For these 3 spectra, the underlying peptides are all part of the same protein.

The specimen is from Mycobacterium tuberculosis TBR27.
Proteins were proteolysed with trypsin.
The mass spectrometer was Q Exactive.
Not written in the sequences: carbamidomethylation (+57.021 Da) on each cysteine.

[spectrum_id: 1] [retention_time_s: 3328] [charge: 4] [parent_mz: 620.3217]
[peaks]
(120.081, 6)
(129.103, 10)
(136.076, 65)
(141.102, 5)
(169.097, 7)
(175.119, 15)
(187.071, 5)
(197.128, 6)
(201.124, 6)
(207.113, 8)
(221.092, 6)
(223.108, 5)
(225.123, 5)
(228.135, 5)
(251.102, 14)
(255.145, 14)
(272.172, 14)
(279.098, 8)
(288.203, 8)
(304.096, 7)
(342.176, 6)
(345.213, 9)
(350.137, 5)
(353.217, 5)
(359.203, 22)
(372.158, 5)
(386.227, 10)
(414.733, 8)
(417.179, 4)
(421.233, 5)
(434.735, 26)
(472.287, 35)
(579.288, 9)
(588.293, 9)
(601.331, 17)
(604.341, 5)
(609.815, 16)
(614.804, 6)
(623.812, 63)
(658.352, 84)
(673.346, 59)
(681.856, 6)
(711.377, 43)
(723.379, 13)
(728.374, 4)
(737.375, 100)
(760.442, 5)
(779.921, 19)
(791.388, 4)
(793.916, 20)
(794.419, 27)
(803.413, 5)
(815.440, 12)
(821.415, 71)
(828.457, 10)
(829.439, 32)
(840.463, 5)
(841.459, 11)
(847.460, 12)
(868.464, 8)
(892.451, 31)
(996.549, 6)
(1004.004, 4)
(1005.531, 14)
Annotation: 175.119: y1, 272.172: y2, 359.203: y3, 472.287: y4, 601.331: y5, 658.352: y6, 821.415: y7, 892.451: y8, 1005.531: y9, 868.464: b7, 434.735: b7(2+), 588.293: b10(2+), 623.812: b11(2+), 673.346: b12(2+), 737.375: b13(2+), 793.916: b14(2+), 829.439: b15(2+), 1004.004: b18(2+), 255.145: y2-NH3, 342.176: y3-NH3, 228.135: y4-NH3(2+), 579.288: b10-H2O(2+), 614.804: b11-H2O(2+), 728.374: b13-H2O(2+), 840.463: a7, 187.071: internal GE, 201.124: internal IS, 221.092: internal GY, 223.108: internal YS-CO, 251.102: internal YS, 350.137: internal YGE, 136.076: Imm-Y, 794.419: b14(2+) 13C
Best match: IRTPERDGYSAVQLAYGEISPR
Confidence in the match: 0.99

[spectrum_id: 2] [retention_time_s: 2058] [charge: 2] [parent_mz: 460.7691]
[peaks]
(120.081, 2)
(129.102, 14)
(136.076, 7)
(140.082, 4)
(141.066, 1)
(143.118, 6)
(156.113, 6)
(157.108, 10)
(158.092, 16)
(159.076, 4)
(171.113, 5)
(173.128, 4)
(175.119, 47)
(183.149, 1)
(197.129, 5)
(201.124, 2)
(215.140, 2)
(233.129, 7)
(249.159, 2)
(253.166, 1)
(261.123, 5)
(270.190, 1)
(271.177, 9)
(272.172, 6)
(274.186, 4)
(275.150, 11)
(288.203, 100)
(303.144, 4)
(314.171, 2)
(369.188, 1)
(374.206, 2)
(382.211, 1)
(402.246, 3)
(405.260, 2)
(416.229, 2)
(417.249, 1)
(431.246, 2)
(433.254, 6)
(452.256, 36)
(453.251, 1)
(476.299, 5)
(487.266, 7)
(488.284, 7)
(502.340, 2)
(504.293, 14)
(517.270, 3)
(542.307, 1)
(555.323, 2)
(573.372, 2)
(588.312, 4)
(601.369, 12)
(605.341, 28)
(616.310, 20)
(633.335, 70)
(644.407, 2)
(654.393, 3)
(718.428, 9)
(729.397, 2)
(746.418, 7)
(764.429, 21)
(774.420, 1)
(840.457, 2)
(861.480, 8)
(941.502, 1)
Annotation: 175.119: y1, 288.203: y2, 417.249: y3, 488.284: y4, 601.369: y5, 764.429: y6, 433.254: b3, 504.293: b4, 633.335: b5, 746.418: b6, 157.108: y1-H2O, 158.092: y1-NH3, 270.190: y2-H2O, 271.177: y2-NH3, 374.206: y6-NH3(2+), 303.144: b2-NH3, 416.229: b3-NH3, 487.266: b4-NH3, 616.310: b5-NH3, 729.397: b6-NH3, 405.260: a3, 476.299: a4, 605.341: a5, 718.428: a6, 452.256: p-NH3(2+), 314.171: internal LAE, 136.076: Imm-Y
Best match: RYLAELR
Confidence in the match: 0.99

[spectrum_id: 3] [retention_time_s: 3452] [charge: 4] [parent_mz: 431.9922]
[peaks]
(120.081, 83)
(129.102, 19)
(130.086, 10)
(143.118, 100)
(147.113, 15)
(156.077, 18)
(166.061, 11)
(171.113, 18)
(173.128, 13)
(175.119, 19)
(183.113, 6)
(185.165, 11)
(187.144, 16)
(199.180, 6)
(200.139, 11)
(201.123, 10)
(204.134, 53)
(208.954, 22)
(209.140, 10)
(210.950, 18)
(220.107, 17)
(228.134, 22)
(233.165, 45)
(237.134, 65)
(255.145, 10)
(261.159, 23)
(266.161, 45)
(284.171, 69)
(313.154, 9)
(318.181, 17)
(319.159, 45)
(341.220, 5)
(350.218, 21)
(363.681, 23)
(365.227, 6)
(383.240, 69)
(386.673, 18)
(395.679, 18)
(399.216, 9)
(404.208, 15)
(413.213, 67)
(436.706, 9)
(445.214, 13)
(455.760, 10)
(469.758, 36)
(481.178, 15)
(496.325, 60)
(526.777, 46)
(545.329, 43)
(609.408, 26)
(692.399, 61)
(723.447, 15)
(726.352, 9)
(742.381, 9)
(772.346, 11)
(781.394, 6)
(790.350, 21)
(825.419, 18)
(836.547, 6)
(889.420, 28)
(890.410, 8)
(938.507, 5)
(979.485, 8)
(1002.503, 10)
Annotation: 147.113: y1, 284.171: y2, 383.240: y3, 496.325: y4, 609.408: y5, 723.447: y6, 790.350: b7, 395.679: b7(2+), 889.420: b8, 445.214: b8(2+), 1002.503: b9, 129.102: y1-H2O, 130.086: y1-NH3, 266.161: y2-H2O, 365.227: y3-H2O, 726.352: b7-CH4SO, 772.346: b7-H2O, 386.673: b7-H2O(2+), 825.419: b8-CH4SO, 938.507: b9-CH4SO, 341.220: internal LNL, 350.218: internal LVH, 890.410: b8 13C
Best match: M(+15.99)GNDRVTVLNLLVHK
Confidence in the match: 0.99

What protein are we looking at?
Large ribosomal subunit protein uL3 (rplC, P9WH87).

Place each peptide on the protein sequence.
IRTPERDGYSAVQLAYGEISPR (39-60), RYLAELR (79-85), MGNDRVTVLNLLVHK (170-184).

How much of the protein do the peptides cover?
Of the 217 residues in the protein, the peptides cover 44, or 20%.